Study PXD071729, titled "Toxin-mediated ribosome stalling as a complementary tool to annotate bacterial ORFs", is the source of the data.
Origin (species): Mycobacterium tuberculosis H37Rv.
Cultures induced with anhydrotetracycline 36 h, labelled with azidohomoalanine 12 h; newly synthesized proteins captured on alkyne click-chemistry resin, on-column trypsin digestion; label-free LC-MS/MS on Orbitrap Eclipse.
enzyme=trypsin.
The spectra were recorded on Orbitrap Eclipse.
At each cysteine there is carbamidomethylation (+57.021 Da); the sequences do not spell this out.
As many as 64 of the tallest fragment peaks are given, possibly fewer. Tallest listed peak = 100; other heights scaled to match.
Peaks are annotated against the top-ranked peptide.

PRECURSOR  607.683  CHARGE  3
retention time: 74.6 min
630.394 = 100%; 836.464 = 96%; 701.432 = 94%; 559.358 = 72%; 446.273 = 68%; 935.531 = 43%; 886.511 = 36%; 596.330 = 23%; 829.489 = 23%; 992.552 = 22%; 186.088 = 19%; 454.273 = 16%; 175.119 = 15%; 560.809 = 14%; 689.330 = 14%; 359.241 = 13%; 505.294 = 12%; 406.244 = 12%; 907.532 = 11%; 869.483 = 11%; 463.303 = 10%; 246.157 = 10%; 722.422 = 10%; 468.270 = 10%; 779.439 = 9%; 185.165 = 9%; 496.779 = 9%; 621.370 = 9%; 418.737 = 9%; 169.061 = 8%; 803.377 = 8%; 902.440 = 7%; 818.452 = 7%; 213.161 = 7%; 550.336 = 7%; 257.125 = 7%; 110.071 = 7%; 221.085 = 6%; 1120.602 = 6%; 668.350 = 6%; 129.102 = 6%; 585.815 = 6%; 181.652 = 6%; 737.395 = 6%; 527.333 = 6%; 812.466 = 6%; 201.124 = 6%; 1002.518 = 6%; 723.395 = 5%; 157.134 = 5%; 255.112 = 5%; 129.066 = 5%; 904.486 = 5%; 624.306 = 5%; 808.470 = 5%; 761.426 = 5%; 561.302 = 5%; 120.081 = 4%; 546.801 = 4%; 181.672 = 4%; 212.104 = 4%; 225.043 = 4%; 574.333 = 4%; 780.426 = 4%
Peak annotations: 175.119 -> y_1 +R, 246.157 -> y_2 +A, 359.241 -> y_3 +I, 446.273 -> y_4 +S, 559.358 -> y_5 +I, 630.394 -> y_6 +A, 701.432 -> y_7 +A, 829.489 -> y_8 +Q, 886.511 -> y_9 +G, 213.161 -> b_2 +VL, 463.303 -> b_4 +IH, 550.336 -> b_5 +S, 621.370 -> b_6 +A, 722.422 -> b_7 +T, 779.439 -> b_8 +G, 836.464 -> b_9 +G, 418.737 -> b_9²⁺, 935.531 -> b_10 +V, 468.270 -> b_10²⁺, 992.552 -> b_11 +G, 496.779 -> b_11²⁺, 1120.602 -> b_12 +Q, 560.809 -> b_12²⁺, 596.330 -> b_13²⁺ +A, 812.466 -> y_8-NH3, 406.244 -> y_8-H2O²⁺, 869.483 -> y_9-NH3, 761.426 -> b_8-H2O, 818.452 -> b_9-H2O, 723.395 -> b_16-NH3²⁺, 185.165 -> a_2, 808.470 -> a_9, 907.532 -> a_10, 186.088 -> int GQ, 201.124 -> int IS, 257.125 -> int GQA, 110.071 -> imm. H
Match: VLIHSATGGVGQAAISIAR
Reliability: 99%
Mods: none
Cleavages seen: 16 of 18
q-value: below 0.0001
Protein match: Probable multifunctional mycocerosic acid synthase membrane-associated Mas (mas, I6Y231)
Protein positions: 1562-1580
Taxon: Mycobacterium tuberculosis
Measured neutral mass: 1820.027 Da
Residues whose order the peaks leave open: V1-L2, I3-H4